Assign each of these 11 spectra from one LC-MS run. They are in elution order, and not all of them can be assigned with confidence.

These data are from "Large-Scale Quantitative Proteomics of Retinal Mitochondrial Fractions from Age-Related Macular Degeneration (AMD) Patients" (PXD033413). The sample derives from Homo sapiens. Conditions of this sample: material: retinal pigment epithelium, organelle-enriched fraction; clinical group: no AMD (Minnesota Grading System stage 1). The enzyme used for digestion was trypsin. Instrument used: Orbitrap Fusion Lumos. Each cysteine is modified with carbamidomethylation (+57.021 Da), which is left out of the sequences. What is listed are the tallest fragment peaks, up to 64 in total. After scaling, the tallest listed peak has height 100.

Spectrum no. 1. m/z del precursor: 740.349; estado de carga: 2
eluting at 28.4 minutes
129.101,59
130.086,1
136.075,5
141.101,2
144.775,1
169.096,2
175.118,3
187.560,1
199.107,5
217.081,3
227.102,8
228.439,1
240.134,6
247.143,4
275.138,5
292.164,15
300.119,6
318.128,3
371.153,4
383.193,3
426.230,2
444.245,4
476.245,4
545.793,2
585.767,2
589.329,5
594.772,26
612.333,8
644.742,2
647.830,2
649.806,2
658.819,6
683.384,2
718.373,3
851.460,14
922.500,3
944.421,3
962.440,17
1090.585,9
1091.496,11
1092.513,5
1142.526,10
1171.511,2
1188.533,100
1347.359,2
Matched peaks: 136.075 imm(Y), 175.118 y1, 199.107 internal PE-CO, 227.102 internal PE, 275.138 b2-NH3, 292.164 b2, 476.245 y4, 585.767 y10-H2O²⁺, 589.329 y5, 594.772 y10²⁺, 658.819 y11²⁺, 718.373 y6, 944.421 y8-H2O, 962.440 y8, 1171.511 y10-NH3, 1188.533 y10
ID: YKPES(fo)EELTAER
Assignment confidence: 0.90
Intensity explained: 55%; Backbone bonds with an ion: 7 of 11; Protein: Protein disulfide-isomerase (P4HB, P07237)

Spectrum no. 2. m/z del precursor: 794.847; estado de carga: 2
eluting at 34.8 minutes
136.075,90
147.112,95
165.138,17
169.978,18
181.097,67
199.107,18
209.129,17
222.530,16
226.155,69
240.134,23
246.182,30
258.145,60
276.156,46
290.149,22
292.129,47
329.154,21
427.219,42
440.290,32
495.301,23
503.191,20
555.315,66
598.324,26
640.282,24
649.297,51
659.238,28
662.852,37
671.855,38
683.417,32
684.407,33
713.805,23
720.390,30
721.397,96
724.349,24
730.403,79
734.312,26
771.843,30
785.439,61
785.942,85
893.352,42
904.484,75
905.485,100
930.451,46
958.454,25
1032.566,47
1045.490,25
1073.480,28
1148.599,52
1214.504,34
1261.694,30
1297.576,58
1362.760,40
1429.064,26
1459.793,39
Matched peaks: 136.075 imm(Y), 147.112 y1, 258.145 y2-H2O, 276.156 y2, 292.129 b2, 640.282 y11-H2O²⁺, 649.297 y11²⁺, 659.238 b5, 893.352 b7, 930.451 y8, 1045.490 y9, 1297.576 y11
ID: YQS(fo)HDYAFSSVEK
Assignment confidence: 0.40
Could also be: YQSHDYAFS(fo)SVEK - 0.25; YQSHDYAFSS(fo)VEK - 0.20; something else - 0.15
Positional isomers that this scan does not fully resolve.
Protein: Prenylcysteine oxidase 1 (PCYOX1, Q9UHG3)

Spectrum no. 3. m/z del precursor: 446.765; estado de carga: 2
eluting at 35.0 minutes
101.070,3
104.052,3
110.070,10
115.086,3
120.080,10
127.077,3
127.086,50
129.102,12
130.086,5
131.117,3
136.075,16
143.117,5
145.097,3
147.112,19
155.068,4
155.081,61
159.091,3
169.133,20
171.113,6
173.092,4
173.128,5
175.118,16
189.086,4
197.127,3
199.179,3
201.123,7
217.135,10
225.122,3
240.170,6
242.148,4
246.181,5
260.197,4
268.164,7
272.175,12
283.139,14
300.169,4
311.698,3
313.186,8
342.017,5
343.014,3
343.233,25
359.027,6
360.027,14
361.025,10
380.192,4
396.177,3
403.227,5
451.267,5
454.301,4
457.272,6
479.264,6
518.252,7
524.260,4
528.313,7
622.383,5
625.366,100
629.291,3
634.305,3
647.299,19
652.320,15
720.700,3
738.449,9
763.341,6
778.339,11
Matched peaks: 127.086 a2, 129.102 y1-H2O, 130.086 y1-NH3, 147.112 y1, 155.081 b2, 169.133 internal PV-CO, 197.127 internal PV, 240.170 a3, 246.181 y2, 268.164 b3, 283.139 internal PAN, 313.186 y6²⁺, 343.233 y3, 380.192 internal PANP, 457.272 y4, 528.313 y5, 625.366 y6, 738.449 y7
ID: GPLPANPVK
Assignment confidence: 0.99
Intensity explained: 56%; Backbone bonds with an ion: 7 of 8; Protein: Dipeptidyl peptidase 2 (DPP7, Q9UHL4); Termini: one end was not made by the enzyme

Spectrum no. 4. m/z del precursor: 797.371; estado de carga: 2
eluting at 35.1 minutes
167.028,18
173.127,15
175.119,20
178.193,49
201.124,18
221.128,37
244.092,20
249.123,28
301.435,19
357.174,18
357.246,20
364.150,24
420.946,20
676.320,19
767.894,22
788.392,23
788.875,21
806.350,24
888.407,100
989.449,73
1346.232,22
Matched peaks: 175.119 y1, 221.128 a2, 244.092 internal DQ, 249.123 b2, 357.174 internal DQL, 364.150 b3, 676.320 y5, 888.407 y7, 989.449 y8
ID: TFDQLTPDES(fo)KER
Assignment confidence: 0.85
Could also be: something else - 0.15
Intensity explained: 56%; Backbone bonds with an ion: 6 of 12; Protein: Reticulocalbin-1 (RCN1, Q15293)

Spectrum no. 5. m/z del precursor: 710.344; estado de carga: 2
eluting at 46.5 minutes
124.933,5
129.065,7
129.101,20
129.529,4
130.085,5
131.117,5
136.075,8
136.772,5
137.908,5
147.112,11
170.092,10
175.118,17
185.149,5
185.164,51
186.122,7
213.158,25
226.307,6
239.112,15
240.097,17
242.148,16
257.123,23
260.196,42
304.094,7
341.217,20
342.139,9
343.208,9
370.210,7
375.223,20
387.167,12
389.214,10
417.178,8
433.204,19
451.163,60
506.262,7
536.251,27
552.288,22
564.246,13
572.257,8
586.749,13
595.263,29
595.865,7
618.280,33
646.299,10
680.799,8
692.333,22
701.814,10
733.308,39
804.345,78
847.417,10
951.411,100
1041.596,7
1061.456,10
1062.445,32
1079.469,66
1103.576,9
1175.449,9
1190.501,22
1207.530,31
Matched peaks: 175.118 y1, 185.164 a2, 213.158 b2, 242.148 internal LQ, 257.123 internal QQ, 341.217 b3, 370.210 internal LQQ, 389.214 y3, 595.263 y10-H2O²⁺, 618.280 y5, 733.308 y6, 804.345 y7, 951.411 y8, 1061.456 y9-H2O, 1062.445 y9-NH3, 1079.469 y9, 1190.501 y10-NH3, 1207.530 y10
ID: VLQQFADNDVS(fo)R
Assignment confidence: 0.85
Could also be: something else - 0.15
Intensity explained: 55%; Backbone bonds with an ion: 8 of 11; Protein: Peroxisomal multifunctional enzyme type 2 (HSD17B4, P51659)

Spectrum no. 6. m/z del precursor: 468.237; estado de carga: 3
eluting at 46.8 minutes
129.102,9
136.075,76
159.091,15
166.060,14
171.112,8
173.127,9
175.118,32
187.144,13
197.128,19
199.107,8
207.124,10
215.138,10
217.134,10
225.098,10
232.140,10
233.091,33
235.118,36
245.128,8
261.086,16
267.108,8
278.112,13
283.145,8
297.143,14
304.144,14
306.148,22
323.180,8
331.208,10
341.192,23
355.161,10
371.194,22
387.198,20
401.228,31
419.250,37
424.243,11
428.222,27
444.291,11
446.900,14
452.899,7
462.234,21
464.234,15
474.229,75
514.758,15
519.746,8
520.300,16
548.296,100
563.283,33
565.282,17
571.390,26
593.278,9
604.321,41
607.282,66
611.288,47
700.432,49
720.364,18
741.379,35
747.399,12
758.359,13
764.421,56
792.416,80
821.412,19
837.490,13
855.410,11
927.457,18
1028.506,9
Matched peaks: 175.118 y1, 297.143 y5-H2O²⁺, 306.148 y5²⁺, 323.180 b5²⁺, 387.198 y3, 401.228 b3, 462.234 parent-H2O³⁺, 474.229 y4, 520.300 a4, 548.296 b4, 593.278 y5-H2O, 611.288 y5, 758.359 y6, 764.421 a6, 792.416 b6, 855.410 y7
ID: RPFFPFHSPS(fo)R
Assignment confidence: 0.75
Could also be: RPFFPFHS(fo)PSR - 0.15; something else - 0.10
Positional isomers that this scan does not fully resolve.
Protein: Alpha-crystallin B chain (CRYAB, P02511)

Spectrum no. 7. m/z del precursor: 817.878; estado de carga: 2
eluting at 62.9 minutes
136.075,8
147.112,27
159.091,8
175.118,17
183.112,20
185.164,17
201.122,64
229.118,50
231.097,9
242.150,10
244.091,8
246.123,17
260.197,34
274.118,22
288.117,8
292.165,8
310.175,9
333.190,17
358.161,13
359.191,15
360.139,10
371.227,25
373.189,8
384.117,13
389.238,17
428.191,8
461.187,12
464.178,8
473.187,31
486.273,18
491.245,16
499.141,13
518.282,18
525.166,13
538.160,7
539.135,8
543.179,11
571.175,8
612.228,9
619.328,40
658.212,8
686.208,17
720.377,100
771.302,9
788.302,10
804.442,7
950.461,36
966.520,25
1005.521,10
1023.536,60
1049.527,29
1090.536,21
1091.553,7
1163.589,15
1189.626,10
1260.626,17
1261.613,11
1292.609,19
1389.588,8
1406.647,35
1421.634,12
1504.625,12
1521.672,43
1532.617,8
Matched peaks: 147.112 y1, 201.122 a2, 229.118 b2, 231.097 internal TE, 260.197 y2, 360.139 internal TEE, 371.227 y3-H2O, 384.117 internal DND(-h2o)G, 389.238 y3, 461.187 internal TTEE, 518.282 y4, 612.228 b6, 619.328 y5, 720.377 y6, 966.520 y8, 1005.521 y9-H2O, 1023.536 y9, 1292.609 y12, 1406.647 y13, 1504.625 y14-NH3, 1521.672 y14
ID: IDND(-h2o)GDGFVTTEELK
Assignment confidence: 0.45
Could also be: IDNDGD(-h2o)GFVTTEELK - 0.40
Positional isomers that this scan does not fully resolve.
Protein: Reticulocalbin-1 (RCN1, Q15293)

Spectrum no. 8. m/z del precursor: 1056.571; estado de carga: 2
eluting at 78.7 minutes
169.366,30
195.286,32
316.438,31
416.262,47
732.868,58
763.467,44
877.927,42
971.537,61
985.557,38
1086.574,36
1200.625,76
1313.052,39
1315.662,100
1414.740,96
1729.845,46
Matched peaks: 416.262 y3, 985.557 y8, 1086.574 y9, 1200.625 y10, 1315.662 y11, 1414.740 y12, 1729.845 y15
ID: LIRSN(deam)LVDNTNQVEVLQR
Assignment confidence: 0.80
Could also be: something else - 0.20

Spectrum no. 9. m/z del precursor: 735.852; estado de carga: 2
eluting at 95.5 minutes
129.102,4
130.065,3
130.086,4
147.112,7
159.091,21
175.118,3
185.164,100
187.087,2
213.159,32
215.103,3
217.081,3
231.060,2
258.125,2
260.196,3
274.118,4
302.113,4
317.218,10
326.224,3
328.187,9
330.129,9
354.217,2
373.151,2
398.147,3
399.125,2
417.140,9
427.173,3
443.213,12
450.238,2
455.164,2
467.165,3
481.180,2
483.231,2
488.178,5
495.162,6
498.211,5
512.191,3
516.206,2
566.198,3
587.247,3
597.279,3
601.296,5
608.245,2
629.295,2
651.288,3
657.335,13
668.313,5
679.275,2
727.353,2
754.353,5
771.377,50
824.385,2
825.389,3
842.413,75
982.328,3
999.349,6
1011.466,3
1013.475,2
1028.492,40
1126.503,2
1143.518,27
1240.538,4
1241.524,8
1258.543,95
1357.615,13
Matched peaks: 129.102 y1-H2O, 130.086 y1-NH3, 147.112 y1, 159.091 imm(W), 185.164 a2, 213.159 b2, 215.103 internal VD, 231.060 internal DD, 258.125 internal WA, 260.196 y2, 274.118 internal DW-CO, 302.113 internal DW, 317.218 y3, 328.187 b3, 330.129 internal VDD, 373.151 internal DWA, 398.147 internal D(-h2o)GWG, 417.140 internal DDW, 443.213 b4, 455.164 internal ND(-h2o)GW, 488.178 internal DDWA, 516.206 internal VDDW, 601.296 a5, 629.295 b5, 657.335 y6, 754.353 y7-NH3, 771.377 y7, 825.389 y8-NH3, 842.413 y8, 1011.466 y9-NH3, 1028.492 y9, 1126.503 y10-NH3, 1143.518 y10, 1240.538 y11-H2O, 1241.524 y11-NH3, 1258.543 y11, 1357.615 y12
ID: IVDDWAND(-h2o)GWGLK
Assignment confidence: 0.85
Could also be: something else - 0.15
Intensity explained: 88%; Backbone bonds with an ion: 10 of 12; Protein: Calnexin (CANX, P27824)

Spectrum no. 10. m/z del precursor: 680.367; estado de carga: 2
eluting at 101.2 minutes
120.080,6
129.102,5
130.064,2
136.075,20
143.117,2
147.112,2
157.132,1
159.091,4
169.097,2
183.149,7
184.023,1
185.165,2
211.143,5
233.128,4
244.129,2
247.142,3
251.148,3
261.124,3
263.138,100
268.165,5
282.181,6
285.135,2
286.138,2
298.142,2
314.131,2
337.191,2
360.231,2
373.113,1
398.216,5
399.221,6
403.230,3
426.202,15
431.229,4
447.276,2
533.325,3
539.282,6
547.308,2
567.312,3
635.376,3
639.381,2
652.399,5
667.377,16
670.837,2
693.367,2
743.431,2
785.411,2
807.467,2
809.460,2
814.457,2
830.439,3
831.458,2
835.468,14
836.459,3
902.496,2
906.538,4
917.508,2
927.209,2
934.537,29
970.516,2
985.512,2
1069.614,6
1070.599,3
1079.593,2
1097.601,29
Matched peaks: 120.080 imm(F), 136.075 imm(Y), 169.097 internal PA, 183.149 internal LP-CO, 211.143 internal LP, 233.128 internal YP-CO, 261.124 internal YP, 263.138 y2, 268.165 internal PAV, 282.181 internal LPA, 298.142 internal PEA, 337.191 b3-H2O, 426.202 y3, 431.229 internal PAVY, 539.282 internal PEAQL, 639.381 a6, 667.377 b6, 693.367 y6, 807.467 a8, 835.468 b8, 906.538 a9, 917.508 b9-NH3, 934.537 b9, 1079.593 b10-H2O, 1097.601 b10
ID: KPEAQLPAVYPF
Assignment confidence: 0.70
Could also be: something else - 0.30

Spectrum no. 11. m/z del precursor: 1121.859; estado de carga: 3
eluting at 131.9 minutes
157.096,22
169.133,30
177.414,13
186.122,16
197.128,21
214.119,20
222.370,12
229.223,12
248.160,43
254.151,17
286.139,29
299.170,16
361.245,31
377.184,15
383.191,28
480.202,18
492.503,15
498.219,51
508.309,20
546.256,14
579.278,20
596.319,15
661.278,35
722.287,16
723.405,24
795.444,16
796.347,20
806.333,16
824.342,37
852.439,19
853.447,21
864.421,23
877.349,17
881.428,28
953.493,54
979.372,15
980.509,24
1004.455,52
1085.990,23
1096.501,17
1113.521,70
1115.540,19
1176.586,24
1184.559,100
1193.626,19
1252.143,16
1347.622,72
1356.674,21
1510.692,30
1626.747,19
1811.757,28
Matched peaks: 157.096 b2, 169.133 internal PV-CO, 186.122 internal VN-CO, 197.128 internal PV, 214.119 internal VN, 248.160 y2, 254.151 internal PVG, 286.139 b3, 299.170 internal NAL, 361.245 y3, 377.184 internal NVY, 383.191 internal PVGE, 498.219 internal PVGED, 508.309 y4, 661.278 internal PVGEDY, 723.405 y6, 852.439 y7, 864.421 b9-NH3, 881.428 b9, 953.493 y8, 980.509 b10, 1004.455 y17²⁺, 1085.990 y18²⁺, 1096.501 y9-NH3, 1113.521 y9, 1176.586 b12-NH3, 1184.559 y10, 1193.626 b12, 1347.622 y11, 1356.674 b13, 1510.692 y12, 1811.757 y15
ID: GVEVTD(-h2o)NALVNVYPVGEDYYACTETNFITK
Assignment confidence: 0.65
Could also be: GVEVT(-h2o)DNALVNVYPVGEDYYACTETNFITK - 0.25; something else - 0.10
Positional isomers that this scan does not fully resolve.
Protein: Retinoid isomerohydrolase (RPE65, Q16518)